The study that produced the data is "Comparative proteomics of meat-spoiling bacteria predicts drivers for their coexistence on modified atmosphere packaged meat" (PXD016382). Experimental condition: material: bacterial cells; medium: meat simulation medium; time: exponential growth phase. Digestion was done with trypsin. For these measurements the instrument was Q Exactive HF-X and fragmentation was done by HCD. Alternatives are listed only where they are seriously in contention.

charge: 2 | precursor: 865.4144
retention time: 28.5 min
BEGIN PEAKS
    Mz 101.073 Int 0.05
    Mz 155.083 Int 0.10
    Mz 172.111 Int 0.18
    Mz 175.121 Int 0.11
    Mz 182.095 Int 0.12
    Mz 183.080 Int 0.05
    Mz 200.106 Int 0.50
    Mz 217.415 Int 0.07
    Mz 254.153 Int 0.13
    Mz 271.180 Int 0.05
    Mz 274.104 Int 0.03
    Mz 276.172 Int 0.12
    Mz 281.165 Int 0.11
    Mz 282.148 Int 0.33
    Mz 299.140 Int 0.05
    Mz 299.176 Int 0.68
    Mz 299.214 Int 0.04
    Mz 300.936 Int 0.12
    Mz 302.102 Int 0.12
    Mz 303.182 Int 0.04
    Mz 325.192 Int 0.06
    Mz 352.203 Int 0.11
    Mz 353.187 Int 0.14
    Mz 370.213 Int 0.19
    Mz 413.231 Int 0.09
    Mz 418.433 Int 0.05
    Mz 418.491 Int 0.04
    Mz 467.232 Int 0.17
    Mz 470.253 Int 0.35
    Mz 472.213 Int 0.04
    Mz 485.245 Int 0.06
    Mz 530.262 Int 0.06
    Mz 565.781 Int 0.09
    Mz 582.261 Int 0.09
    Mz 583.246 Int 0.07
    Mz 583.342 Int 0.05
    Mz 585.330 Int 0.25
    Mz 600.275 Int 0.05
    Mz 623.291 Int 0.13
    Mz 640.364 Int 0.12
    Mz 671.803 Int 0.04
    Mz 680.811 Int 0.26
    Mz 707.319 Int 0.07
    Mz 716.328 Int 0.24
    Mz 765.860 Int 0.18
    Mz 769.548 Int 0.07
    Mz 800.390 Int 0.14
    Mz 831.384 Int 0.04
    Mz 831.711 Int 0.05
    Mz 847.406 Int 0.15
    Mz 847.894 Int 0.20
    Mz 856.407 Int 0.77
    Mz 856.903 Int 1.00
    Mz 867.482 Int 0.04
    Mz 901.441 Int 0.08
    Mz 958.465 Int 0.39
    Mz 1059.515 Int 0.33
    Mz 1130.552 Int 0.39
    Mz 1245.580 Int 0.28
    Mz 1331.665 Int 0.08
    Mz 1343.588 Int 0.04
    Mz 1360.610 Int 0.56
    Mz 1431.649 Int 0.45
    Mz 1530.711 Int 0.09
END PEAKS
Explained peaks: 856.90 parent-NH3^2; 856.41 parent-H2O^2; 299.18 b3; 1360.61 y13; 200.11 b2; 1431.65 y14; 958.47 y9; 1130.55 y11; 470.25 y4; 1059.52 y10; 282.15 b3-NH3; 1245.58 y12; 680.81 y13^2; 716.33 y14^2; 370.21 b4; 765.86 y15^2; 172.11 a2; 467.23 b5-H2O; 353.19 b4-NH3; 800.39 y7; 623.29 y12^2; 302.10 int AN(deam)D; 276.17 y2; 640.36 y6; 182.10 b2-H2O; 281.17 b3-H2O; 175.12 y1; 352.20 b4-H2O; 565.78 y11^2; 413.23 y3; 1530.71 y15; 582.26 b6-H2O; 901.44 y8; 583.25 b6-NH3; 707.32 y14-H2O^2; 530.26 y10^2; 485.25 b5; 600.28 b6; 583.34 y5; 183.08 b2-NH3; 271.18 a3; 101.07 a1; 671.80 y13-H2O^2; 1343.59 y13-NH3
Proposed peptide: QAVAN(deam)DATGTC(cam)GIGHTR, 0.99
Mods: deamidation on N5 and carbamidomethylation on C11
Calculated monoisotopic mass: 1728.7849 Da
Precursor error: +16.9 ppm
Share of listed intensity explained: 85%
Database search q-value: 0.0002
Precursor neutral mass: 1728.814 Da